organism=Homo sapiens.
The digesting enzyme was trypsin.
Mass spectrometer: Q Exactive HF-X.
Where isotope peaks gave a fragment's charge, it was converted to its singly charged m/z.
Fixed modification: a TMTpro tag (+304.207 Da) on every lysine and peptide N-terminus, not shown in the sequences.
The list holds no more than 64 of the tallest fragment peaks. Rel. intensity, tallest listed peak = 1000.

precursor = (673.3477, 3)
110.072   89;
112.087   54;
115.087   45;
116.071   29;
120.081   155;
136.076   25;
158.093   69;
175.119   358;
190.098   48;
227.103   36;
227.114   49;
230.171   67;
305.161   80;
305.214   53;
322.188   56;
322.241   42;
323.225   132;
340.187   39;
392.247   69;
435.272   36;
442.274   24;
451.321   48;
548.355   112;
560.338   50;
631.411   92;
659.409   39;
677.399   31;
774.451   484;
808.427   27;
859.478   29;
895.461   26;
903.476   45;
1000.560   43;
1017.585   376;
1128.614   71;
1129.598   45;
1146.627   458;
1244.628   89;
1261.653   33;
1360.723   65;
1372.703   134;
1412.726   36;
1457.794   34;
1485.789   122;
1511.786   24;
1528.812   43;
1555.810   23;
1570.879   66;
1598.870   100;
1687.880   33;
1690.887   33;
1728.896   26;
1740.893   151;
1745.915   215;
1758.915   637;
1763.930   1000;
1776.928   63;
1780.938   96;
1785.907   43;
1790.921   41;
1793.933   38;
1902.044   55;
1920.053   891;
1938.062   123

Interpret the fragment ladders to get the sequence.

The precursor sits at m/z 673.3477 with charge 3+, so the neutral mass is 2017.021 Da.

Reading from the C-terminal end, the y series starts at water plus a proton (19.018):
y1 175.119: +156.101 = R
y2 322.188: +147.069 = F
y3 435.272: +113.084 = L/I
y4 548.355: +113.083 = L/I
y5 677.399: +129.044 = E
y6 774.451: +97.052 = P
y8 1017.585: +243.134 = tentatively R + S, order unknown
y9 1146.627: +129.042 = E
y10 1261.653: +115.026 = D
y11 1360.723: +99.070 = V
Last y ion to whole peptide (MH+): 657.31 = an unresolved gap

These singly charged ions give only part of the sequence: <gap 657.31>VDE<gap 243.134>PELLFR. L is written for L/I.

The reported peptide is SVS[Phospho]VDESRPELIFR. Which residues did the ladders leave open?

Gap 657.31 -> [TMTpro]-SVS[Phospho] (657.306)
Gap 243.134 -> SR (243.133)
Total: 2017.021 Da calculated, 2017.021 Da from the precursor.

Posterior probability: 0.98
Labelled peaks:
| m/z | ion |
|---|---|
| 112.087 | imm(R-NH3) |
| 120.081 | imm(F) |
| 158.093 | y1-NH3 |
| 175.119 | y1 |
| 227.103 | internal PE |
| 305.161 | y2-NH3 |
| 305.214 | whole tag |
| 322.188 | y2 |
| 340.187 | internal PEL |
| 392.247 | b1 |
| 435.272 | y3 |
| 548.355 | y4 |
| 560.338 | b3-H3PO4 |
| 659.409 | b4-H3PO4 |
| 677.399 | y5 |
| 774.451 | y6 |
| 903.476 | b6-H3PO4 |
| 1000.560 | y8-NH3 |
| 1017.585 | y8 |
| 1128.614 | y9-H2O |
| 1129.598 | y9-NH3 |
| 1146.627 | y9 |
| 1244.628 | y10-NH3 |
| 1261.653 | y10 |
| 1360.723 | y11 |
| 1372.703 | b10-H3PO4 |
| 1485.789 | b11-H3PO4 |
| 1528.812 | y13-H3PO4 |
| 1598.870 | b12-H3PO4 |